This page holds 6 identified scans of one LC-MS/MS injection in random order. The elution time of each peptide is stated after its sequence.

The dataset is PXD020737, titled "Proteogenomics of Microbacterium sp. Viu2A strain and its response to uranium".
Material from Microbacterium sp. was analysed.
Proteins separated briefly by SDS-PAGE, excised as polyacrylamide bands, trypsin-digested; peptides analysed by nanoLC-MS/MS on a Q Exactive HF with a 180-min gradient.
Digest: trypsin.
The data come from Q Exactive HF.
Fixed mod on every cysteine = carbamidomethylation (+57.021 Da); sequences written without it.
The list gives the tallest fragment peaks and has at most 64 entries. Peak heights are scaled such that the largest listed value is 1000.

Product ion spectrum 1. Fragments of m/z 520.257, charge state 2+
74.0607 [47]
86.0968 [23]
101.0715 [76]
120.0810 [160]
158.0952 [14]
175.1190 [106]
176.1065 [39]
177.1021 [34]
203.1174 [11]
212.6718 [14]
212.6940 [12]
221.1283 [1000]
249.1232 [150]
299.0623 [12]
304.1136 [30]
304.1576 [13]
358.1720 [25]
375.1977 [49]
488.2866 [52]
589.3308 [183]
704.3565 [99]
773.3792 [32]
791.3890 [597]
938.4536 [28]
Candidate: TFSDTIAER
Assignment confidence: almost certain, 99%
Also possible: -
Identified fragments: 74.0607 a1; 86.0968 Imm-L/I; 120.0810 Imm-F; 175.1190 y1; 221.1283 a2; 249.1232 b2; 304.1136 int SDT; 304.1576 y2; 358.1720 y3-NH3; 375.1977 y3; 488.2866 y4; 589.3308 y5; 704.3565 y6; 773.3792 y7-H2O; 791.3890 y7; 938.4536 y8
Retention time: 41.8 min

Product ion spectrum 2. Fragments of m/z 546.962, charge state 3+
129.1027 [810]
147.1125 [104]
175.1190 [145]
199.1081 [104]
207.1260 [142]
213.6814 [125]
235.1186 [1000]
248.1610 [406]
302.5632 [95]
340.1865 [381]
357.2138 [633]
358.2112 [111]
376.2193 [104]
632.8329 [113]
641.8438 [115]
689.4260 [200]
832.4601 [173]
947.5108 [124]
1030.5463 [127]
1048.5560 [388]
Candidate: KIDPHTEESLIQTK
Assignment confidence: almost certain, 99%
Also possible: -
Identified fragments: 129.1027 y1-H2O; 147.1125 y1; 207.1260 int PH-CO; 235.1186 int PH; 248.1610 y2; 340.1865 b3-NH3; 357.2138 b3; 358.2112 y3-H2O; 376.2193 y3; 632.8329 y11-H2O++; 641.8438 y11++; 689.4260 y6; 947.5108 y8; 1030.5463 y9-H2O; 1048.5560 y9
Retention time: 41.8 min

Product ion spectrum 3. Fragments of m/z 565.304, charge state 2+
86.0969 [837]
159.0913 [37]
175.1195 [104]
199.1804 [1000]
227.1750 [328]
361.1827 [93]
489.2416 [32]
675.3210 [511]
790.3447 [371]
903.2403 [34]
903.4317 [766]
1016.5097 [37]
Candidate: LIIDWQGER
Assignment confidence: almost certain, 99%
Also possible: -
Identified fragments: 86.0969 Imm-L/I; 159.0913 Imm-W; 175.1195 y1; 199.1804 a2; 227.1750 b2; 361.1827 y3; 489.2416 y4; 675.3210 y5; 790.3447 y6; 903.4317 y7; 1016.5097 y8
Retention time: 76.1 min

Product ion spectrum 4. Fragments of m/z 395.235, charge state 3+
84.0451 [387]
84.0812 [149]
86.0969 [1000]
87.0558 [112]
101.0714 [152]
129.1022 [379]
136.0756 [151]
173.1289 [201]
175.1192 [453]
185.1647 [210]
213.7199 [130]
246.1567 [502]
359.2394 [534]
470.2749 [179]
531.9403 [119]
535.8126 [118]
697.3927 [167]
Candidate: LVRVDGGQLAR
Assignment confidence: almost certain, 99%
Also possible: -
Identified fragments: 84.0451 Imm-Q-NH3; 86.0969 Imm-L/I; 101.0714 Imm-Q; 175.1192 y1; 185.1647 a2; 246.1567 y2; 359.2394 y3; 470.2749 y4-NH3; 535.8126 y10++; 697.3927 b7
Retention time: 34.9 min

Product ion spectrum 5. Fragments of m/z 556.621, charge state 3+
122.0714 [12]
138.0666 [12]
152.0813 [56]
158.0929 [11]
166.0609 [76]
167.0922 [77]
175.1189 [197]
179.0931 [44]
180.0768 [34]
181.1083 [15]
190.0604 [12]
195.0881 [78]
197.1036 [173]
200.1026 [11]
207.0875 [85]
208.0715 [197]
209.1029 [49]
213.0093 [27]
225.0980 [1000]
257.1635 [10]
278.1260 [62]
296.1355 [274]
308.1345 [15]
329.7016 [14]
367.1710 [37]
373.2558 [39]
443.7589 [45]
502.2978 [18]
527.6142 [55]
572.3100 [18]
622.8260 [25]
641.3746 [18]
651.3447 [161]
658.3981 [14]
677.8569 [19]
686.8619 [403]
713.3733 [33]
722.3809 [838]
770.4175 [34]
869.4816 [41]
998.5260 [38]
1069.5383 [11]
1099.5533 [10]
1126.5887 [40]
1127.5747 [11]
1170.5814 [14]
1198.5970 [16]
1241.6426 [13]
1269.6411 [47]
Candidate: SHAAGTGAEVEREVVR
Assignment confidence: almost certain, 99%
Also possible: -
Identified fragments: 158.0929 y1-NH3; 175.1189 y1; 181.1083 int HA-CO; 197.1036 a2; 200.1026 int AAG; 207.0875 b2-H2O; 209.1029 int HA; 225.0980 b2; 257.1635 y2-NH3; 278.1260 b3-H2O; 296.1355 b3; 329.7016 y5++; 367.1710 b4; 373.2558 y3; 443.7589 y7++; 502.2978 y4; 572.3100 y10++; 641.3746 y5-NH3; 651.3447 y12++; 658.3981 y5; 677.8569 y13-H2O++; 686.8619 y13++; 713.3733 y14-H2O++; 722.3809 y14++; 770.4175 y6-NH3; 869.4816 y7-NH3; 998.5260 y8-NH3; 1126.5887 y10-NH3
Retention time: 33.0 min

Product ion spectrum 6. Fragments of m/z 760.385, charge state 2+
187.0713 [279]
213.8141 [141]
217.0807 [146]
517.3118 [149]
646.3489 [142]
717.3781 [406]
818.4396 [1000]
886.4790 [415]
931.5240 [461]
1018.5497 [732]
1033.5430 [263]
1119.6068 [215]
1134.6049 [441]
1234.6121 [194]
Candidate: GEVDTSITAELGTAR
Assignment confidence: almost certain, 99%
Also possible: -
Identified fragments: 187.0713 b2; 217.0807 int DT; 517.3118 y5; 646.3489 y6; 717.3781 y7; 818.4396 y8; 931.5240 y9; 1018.5497 y10; 1119.6068 y11; 1234.6121 y12
Retention time: 69.6 min